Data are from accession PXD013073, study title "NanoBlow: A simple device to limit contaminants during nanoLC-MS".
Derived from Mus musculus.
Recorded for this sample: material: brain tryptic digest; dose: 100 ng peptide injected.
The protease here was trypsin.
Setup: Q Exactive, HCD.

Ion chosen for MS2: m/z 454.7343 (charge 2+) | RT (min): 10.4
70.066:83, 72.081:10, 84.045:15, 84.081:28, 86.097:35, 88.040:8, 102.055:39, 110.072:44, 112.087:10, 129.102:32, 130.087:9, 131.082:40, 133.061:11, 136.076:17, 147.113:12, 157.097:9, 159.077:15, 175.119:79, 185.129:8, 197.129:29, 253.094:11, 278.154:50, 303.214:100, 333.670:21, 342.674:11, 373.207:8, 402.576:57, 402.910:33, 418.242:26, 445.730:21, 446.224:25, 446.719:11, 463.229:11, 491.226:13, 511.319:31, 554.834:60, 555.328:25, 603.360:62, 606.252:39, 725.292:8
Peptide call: [Gln->pyro-Glu]-QIEHDKR (99%)
PTMs: cyclisation to pyroglutamate on the N-terminus
Elemental formula: C38H61N13O13
Calculated mass: 907.4512 Da
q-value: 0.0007
Neutral mass: 907.454 Da
Peak annotations:
70.066:83 "?", 72.081:10 "?", 84.045:15 "a1", 84.081:28 "K-NH3 immonium", 86.097:35 "L/I immonium", 88.040:8 "D immonium", 102.055:39 "E immonium", 110.072:44 "H immonium", 112.087:10 "R-NH3 immonium", 129.102:32 "?", 130.087:9 "?", 131.082:40 "?", 133.061:11 "?", 136.076:17 "?", 147.113:12 "?", 157.097:9 "?", 159.077:15 "?", 175.119:79 "y1", 185.129:8 "?", 197.129:29 "a2", 253.094:11 "internal-HD", 278.154:50 "y4++", 303.214:100 "y2", 333.670:21 "y5-H2O++", 342.674:11 "y5++", 373.207:8 "?", 402.576:57 "?", 402.910:33 "?", 418.242:26 "y3", 445.730:21 "parent-H2O++", 446.224:25 "parent-NH3++", 446.719:11 "?", 463.229:11 "a4", 491.226:13 "b4", 511.319:31 "?", 554.834:60 "?", 555.328:25 "?", 603.360:62 "?", 606.252:39 "b5", 725.292:8 "?"